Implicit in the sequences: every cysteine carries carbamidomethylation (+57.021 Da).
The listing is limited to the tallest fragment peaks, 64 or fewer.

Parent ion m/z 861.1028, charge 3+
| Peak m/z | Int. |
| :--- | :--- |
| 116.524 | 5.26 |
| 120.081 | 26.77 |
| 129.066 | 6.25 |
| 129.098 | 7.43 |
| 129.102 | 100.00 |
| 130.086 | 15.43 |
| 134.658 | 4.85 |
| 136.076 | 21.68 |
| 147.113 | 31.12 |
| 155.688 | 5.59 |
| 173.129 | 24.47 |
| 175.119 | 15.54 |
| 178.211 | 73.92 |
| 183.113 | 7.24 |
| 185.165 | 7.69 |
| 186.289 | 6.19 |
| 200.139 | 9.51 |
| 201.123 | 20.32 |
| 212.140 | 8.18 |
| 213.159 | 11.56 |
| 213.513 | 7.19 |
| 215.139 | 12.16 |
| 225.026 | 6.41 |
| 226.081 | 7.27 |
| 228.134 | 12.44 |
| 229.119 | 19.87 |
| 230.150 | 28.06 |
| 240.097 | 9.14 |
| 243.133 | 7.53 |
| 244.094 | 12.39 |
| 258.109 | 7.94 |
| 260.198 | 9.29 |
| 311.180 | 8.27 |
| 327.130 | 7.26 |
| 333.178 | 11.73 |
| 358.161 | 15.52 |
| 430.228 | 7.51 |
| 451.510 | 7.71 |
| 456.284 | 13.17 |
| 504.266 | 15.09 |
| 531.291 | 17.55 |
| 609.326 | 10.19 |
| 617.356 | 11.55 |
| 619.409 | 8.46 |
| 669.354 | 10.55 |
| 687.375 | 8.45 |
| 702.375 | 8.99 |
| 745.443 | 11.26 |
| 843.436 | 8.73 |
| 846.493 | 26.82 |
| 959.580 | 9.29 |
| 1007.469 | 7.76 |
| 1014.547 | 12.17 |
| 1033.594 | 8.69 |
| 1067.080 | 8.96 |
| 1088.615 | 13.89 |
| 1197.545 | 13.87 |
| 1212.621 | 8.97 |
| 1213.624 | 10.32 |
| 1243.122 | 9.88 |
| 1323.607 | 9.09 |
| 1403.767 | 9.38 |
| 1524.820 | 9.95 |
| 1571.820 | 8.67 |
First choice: no reliable match

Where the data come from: The analysed material came from Borreliella burgdorferi. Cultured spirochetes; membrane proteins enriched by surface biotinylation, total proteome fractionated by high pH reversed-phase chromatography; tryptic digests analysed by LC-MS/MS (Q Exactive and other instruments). Conditions of this sample: run type: fraction series; strain: B31-5A4; extract: total proteome, high pH reversed-phase fractionation; fraction: fraction 3.